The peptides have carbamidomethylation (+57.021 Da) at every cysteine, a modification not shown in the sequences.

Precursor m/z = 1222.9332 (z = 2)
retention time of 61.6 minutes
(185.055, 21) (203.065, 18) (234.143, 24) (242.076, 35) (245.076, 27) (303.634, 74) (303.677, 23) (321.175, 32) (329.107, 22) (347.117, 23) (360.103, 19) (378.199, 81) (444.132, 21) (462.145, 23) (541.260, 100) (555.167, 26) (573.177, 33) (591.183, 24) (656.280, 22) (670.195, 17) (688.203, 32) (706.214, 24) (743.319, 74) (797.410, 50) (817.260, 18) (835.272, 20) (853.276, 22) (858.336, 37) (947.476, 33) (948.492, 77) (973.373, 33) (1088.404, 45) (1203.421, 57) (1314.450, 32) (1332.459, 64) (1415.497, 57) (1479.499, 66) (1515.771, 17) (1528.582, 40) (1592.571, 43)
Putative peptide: DSGSDEDFLM(ox)EDDDDSDYGSSK
Estimated confidence: 99%
PTMs: oxidation on M10 | Chemical formula: C96H137N23O50S | Intensity explained: 78% | Bonds covered: 18 of 21 | Protein: Nuclear ubiquitous casein and cyclin-dependent kinase substrate 1 (NUCKS1, Q9H1E3) | Organism: Homo sapiens | Order not fixed by the main ion series: D1-S2, G3-S4, S21-K22
Peak labels: 185.055 b2-H2O, 203.065 b2, 234.143 y2, 242.076 b3-H2O, 245.076 int. DE, 321.175 y3, 329.107 b4-H2O, 347.117 b4, 360.103 int. DED, 378.199 y4, 444.132 b5-H2O, 462.145 b5, 541.260 y5, 573.177 b6-H2O, 591.183 b6, 656.280 y6, 688.203 b7-H2O, 706.214 b7, 743.319 y7, 835.272 b8-H2O, 853.276 b8, 858.336 y8, 973.373 y9, 1088.404 y10, 1203.421 y11, 1314.450 y12-H2O, 1332.459 y12, 1415.497 y13-CH4SO, 1479.499 y13, 1528.582 y14-CH4SO, 1592.571 y14

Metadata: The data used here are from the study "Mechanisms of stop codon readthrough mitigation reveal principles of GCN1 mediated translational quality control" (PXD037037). Species listed for the study: Caenorhabditis elegans and Homo sapiens. The protein sample was treated with trypsin for digestion. Precursors were fragmented using HCD; instrument: Q Exactive HF.